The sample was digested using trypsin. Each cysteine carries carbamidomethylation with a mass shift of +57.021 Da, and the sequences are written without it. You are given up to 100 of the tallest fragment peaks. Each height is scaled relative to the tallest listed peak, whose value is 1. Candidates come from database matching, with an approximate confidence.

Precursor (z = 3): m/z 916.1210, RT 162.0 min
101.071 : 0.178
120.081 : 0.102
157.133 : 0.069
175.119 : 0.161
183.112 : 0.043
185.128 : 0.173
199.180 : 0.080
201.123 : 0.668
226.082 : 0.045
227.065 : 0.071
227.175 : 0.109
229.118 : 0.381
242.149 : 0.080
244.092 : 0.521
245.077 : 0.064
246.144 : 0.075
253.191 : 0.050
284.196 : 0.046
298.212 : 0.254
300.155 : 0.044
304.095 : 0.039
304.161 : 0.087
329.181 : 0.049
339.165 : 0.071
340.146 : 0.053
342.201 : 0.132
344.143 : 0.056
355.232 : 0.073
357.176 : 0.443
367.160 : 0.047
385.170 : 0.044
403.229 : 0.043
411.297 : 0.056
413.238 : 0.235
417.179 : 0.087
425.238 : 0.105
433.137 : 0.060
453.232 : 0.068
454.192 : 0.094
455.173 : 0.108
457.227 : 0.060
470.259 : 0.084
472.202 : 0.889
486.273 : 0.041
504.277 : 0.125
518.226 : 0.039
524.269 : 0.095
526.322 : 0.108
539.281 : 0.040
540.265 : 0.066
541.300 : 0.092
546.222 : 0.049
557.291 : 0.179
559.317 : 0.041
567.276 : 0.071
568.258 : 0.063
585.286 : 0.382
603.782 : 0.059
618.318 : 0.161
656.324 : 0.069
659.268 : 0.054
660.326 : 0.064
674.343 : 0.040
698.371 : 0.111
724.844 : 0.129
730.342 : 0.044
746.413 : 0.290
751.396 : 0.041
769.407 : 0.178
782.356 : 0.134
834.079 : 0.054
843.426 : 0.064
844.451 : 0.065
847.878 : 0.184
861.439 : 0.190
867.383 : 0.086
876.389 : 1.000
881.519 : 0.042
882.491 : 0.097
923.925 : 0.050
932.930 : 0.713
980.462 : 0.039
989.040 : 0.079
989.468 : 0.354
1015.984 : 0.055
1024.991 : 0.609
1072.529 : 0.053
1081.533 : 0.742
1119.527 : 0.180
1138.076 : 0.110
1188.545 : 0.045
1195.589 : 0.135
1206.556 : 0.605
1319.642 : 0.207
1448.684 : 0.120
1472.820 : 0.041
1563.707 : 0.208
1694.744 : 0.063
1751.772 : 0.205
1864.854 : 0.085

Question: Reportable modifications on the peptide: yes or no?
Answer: None to report.

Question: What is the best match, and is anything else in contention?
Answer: DLQDIIAILGMDELSEEDKNTVER (0.99)

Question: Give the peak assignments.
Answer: 101.071 imm Q, 157.133 internal IA-CO, 175.119 y1, 185.128 internal IA, 199.180 internal II-CO, 201.123 a2, 227.065 internal DE-H2O, 227.175 internal II, 229.118 b2, 242.149 internal LQ, 244.092 internal QD, 245.077 internal DE, 284.196 internal ILG, 298.212 internal IIA, 304.095 internal GMD, 304.161 y2, 329.181 a3, 339.165 b3-H2O, 340.146 b3-NH3, 342.201 internal DII, 355.232 internal AILG, 357.176 b3, 403.229 y3, 411.297 internal IIAI, 413.238 internal DIIA, 417.179 internal LGMD, 433.137 internal GMDE, 454.192 b4-H2O, 455.173 b4-NH3, 470.259 internal LQDI, 472.202 b4, 504.277 y4, 557.291 a5, 567.276 b5-H2O, 568.258 b5-NH3, 585.286 b5, 603.782 y10++, 618.318 y5, 660.326 y11++, 698.371 b6, 724.844 y12++, 746.413 y6, 751.396 b7-H2O, 769.407 b7, 782.356 y13++, 843.426 y7-H2O, 847.878 y14++, 861.439 y7, 867.383 y15-H2O++, 876.389 y15++, 882.491 b8, 923.925 y16-H2O++, 932.930 y16++, 980.462 y17-H2O++, 989.468 y17++, 1015.984 y18-H2O++, 1024.991 y18++, 1072.529 y19-H2O++, 1081.533 y19++, 1119.527 y9, 1138.076 y20++, 1188.545 y10-H2O, 1195.589 y21++, 1206.556 y10, 1319.642 y11, 1448.684 y12, 1563.707 y13, 1694.744 y14, 1751.772 y15, 1864.854 y16

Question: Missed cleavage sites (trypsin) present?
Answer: 1 missed: after K19.